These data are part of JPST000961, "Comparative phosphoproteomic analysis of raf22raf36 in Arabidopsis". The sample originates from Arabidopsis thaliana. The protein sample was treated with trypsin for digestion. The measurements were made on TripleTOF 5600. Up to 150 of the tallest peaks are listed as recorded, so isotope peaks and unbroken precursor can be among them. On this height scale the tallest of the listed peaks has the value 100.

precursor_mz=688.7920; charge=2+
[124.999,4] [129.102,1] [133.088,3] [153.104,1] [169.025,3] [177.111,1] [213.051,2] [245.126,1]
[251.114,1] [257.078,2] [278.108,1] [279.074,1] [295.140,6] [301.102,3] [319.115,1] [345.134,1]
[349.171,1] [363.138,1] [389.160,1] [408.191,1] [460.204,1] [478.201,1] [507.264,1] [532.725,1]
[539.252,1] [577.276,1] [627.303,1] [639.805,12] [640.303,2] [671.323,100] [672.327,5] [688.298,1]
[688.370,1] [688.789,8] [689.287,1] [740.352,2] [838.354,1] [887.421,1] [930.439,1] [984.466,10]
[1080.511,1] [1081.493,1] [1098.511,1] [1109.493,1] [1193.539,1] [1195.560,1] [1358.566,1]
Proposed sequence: T(+79.97)PNPFYVESDK
Match confidence: high
Other candidates: none found
Formula: C59H86N13O23P; Precursor error: -0.2 ppm; Matched intensity: 27%; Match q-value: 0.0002; Protein: DGCR14-like protein (F17A17.13, Q9S7V6); Residues: 329-339; Measured neutral mass: 1375.569 Da; Residues whose order the peaks leave open: V7-E8, S9-K11
Annotation: 349.171 [y3] | 577.276 [y5] | 740.352 [y6] | 887.421 [y7] | 984.466 [y8] | 1098.511 [y9] | 1195.560 [y10] | 279.074 [b2] | 129.102 [y1-H2O] | 460.204 [y4-H2O] | 1080.511 [y9-H2O] | 1081.493 [y9-NH3] | 295.140 [b3-H3PO4] | 539.252 [b5-H3PO4] | 930.439 [b8-H3PO4] | 639.805 [precursor-H3PO4²⁺] | 688.789 [precursor²⁺] | 408.191 [int PFY] | 507.264 [int PFYV] | 640.303 [precursor-H3PO4²⁺ isotope] | 689.287 [precursor²⁺ isotope]